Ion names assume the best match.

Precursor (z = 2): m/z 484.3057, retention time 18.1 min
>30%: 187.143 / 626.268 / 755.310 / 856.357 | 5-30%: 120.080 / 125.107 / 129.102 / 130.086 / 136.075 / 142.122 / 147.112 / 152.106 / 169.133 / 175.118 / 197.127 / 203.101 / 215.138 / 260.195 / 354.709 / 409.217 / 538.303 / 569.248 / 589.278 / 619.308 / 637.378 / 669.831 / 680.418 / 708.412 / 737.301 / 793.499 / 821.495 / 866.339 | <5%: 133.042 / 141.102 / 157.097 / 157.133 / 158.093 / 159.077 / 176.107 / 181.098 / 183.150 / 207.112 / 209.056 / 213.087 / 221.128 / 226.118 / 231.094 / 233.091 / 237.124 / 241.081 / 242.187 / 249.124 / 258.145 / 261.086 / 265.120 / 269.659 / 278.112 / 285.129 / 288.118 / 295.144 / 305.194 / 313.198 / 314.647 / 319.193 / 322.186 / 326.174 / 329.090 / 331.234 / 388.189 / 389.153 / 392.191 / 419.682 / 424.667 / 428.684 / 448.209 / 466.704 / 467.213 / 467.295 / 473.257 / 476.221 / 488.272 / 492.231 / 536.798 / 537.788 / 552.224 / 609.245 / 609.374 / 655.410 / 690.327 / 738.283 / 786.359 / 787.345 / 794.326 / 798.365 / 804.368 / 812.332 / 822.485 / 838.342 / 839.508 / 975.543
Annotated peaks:
708.412	b7
147.112	y1
129.102	a2
821.495	b8
130.086	y1-17
793.499	a8
637.378	b6
260.195	y2
538.303	b5
680.418	a7
354.709	b7^2+
319.193	b6^2+
313.198	b3
269.659	b5^2+
331.234	y3
655.410	y6
157.097	b2
242.187	y2-18
Matches:
1. GVRPQVALK, probability 0.98
Modifications: none
Calculated mass: 966.5974 Da
Precursor mass error: -0.6 ppm
Matched intensity: 22%
Backbone bonds with an ion: 6 of 8
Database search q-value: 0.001
Neutral mass: 966.597 Da

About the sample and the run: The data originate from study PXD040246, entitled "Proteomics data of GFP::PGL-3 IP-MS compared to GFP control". Taxon: Caenorhabditis elegans. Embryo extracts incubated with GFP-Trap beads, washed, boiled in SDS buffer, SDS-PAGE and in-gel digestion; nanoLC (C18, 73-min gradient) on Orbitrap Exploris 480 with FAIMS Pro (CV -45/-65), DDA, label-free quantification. Experimental condition: material: embryos; treatment: heat stress (26 °C); extract: GFP-Trap immunoprecipitation. The sample was digested using trypsin. Tandem mass spectra were obtained on Orbitrap Exploris 480 by means of HCD fragmentation.